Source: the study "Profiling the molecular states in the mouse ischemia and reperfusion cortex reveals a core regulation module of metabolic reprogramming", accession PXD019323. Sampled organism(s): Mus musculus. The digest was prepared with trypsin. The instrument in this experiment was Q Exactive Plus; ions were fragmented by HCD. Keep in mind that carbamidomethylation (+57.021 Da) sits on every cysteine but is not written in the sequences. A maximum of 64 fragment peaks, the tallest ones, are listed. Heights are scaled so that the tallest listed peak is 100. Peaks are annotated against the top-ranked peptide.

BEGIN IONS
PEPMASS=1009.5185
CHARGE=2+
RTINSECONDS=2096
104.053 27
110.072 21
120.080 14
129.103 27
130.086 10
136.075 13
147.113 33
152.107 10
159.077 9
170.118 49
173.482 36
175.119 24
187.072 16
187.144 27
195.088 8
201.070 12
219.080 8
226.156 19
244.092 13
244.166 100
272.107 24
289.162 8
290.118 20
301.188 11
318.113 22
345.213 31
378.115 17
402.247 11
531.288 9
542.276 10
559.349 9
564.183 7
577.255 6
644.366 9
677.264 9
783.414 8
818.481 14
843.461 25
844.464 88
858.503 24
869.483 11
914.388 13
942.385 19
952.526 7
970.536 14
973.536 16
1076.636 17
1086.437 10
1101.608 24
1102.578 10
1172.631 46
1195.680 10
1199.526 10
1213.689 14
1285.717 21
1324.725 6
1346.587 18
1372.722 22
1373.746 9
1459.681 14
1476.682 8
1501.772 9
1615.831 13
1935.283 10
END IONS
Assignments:
* 147.113 = y1 +K
* 244.166 = y2 +P
* 345.213 = y3 +T
* 559.349 = y4 +K(+86.04)
* 1076.636 = y9
* 1213.689 = y10 +H
* 187.072 = b2 +GE
* 318.113 = b3 +M
* 564.183 = b5 +MD
* 677.264 = b6 +L
* 942.385 = b8 +QH
* 1086.437 = b10 +GS
* 1199.526 = b11 +L
* 1346.587 = b12 +F
* 1459.681 = b13 +L
* 129.103 = y1-H2O
* 130.086 = y1-NH3
* 226.156 = y2-H2O
* 1195.680 = y10-H2O
* 1324.725 = y11-NH3
* 159.077 = a2
* 290.118 = a3
* 914.388 = a8
* 378.115 = internal MMD
* 104.053 = imm M
* 110.072 = imm H
* 120.080 = imm F
Ranking: {"GEMMDLQHGSLFLK(+86.04)TPK": "very likely"}
PTMs: hydroxyisobutyrylation on K14
Molecular formula: C89H144N22O27S2
Monoisotopic mass: 2017.0013 Da
Organism: Mus musculus
Order taken from the database: G1-E2, M4-D5, G9-S10